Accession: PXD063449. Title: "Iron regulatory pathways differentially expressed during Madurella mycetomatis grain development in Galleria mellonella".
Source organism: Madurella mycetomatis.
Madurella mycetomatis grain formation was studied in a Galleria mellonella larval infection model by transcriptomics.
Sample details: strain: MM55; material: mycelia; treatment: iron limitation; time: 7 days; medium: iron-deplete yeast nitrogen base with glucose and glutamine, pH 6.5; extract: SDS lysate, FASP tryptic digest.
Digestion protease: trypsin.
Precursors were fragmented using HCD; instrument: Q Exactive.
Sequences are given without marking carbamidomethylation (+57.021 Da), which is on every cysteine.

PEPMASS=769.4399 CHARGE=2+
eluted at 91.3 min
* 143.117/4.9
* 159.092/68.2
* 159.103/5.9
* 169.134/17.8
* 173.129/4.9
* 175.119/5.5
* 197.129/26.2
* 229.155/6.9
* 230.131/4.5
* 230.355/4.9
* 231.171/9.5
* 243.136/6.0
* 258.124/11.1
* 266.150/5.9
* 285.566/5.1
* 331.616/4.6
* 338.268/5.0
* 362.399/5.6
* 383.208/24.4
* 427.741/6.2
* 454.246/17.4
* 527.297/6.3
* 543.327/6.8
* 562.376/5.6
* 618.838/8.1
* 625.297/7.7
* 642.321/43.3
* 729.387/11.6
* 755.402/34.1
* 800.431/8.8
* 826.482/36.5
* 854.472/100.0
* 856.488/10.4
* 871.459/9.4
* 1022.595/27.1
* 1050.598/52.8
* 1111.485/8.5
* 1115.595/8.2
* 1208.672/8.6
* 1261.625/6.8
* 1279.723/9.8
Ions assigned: 231.17 = y2 +VL | 527.30 = b4 | 642.32 = b5 +D | 755.40 = b6 +L | 854.47 = b7 +V | 427.74 = b7++ | 1050.60 = b9 +PV | 618.84 = b10++ +W | 625.30 = b5-NH3 | 826.48 = a7 | 1022.60 = a9 | 169.13 = int. VP-CO | 197.13 = int. VP | 230.13 = int. WA-CO | 243.14 = int. LE | 258.12 = int. WA | 383.21 = int. PVW | 454.25 = int. PVWA | 159.09 = immonium W
Likeliest peptide: RQLEDLVPVWAVL
Certainty: very high, 99%
Mods: none; Chemical formula: C72H116N18O19; Calculated mass: 1536.8664 Da; Precursor mass error: -0.8 ppm; Share of listed intensity explained: 77%; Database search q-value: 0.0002; From protein: Acetolactate synthase small subunit, mitochondrial (MMYC01_201401, A0A175WCH9); Protein positions: 147-159; Taxon: Madurella mycetomatis; Observed mass: 1536.865 Da; Specificity: one end was not made by the enzyme; Residues the ladder does not order: R1-E4, P8-V9, V12-L13